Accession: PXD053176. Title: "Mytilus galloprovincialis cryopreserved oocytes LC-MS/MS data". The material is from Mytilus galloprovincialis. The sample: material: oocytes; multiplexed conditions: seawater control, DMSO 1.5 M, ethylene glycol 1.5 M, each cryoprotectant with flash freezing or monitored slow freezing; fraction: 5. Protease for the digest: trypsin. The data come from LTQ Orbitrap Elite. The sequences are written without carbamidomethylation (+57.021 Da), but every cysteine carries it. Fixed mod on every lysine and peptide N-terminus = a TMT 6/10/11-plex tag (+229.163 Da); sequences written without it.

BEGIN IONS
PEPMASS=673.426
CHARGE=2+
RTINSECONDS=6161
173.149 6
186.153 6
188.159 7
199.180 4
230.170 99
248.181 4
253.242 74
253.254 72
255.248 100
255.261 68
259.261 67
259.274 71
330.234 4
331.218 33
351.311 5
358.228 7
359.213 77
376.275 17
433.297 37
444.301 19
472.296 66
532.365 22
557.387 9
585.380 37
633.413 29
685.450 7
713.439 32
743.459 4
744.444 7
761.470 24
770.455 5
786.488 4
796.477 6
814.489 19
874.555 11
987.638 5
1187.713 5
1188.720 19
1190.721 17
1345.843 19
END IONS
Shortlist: {"ELIQTVGK": 0.99}
Bonds covered: 7 of 7 | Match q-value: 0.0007 | Organism: Mytilus galloprovincialis | Measured neutral mass: 1344.837 Da | Order not shown by the fragments: none
Marked peaks: 376.275: y1, 433.297: y2, 532.365: y3, 633.413: y4, 761.470: y5, 874.555: y6, 987.638: y7, 359.213: b1, 472.296: b2, 585.380: b3, 713.439: b4, 814.489: b5, 743.459: y5-H2O, 744.444: y5-NH3, 796.477: b5-H2O, 331.218: a1, 444.301: a2, 557.387: a3, 786.488: a5, 1345.843: precursor, 230.170: intact tag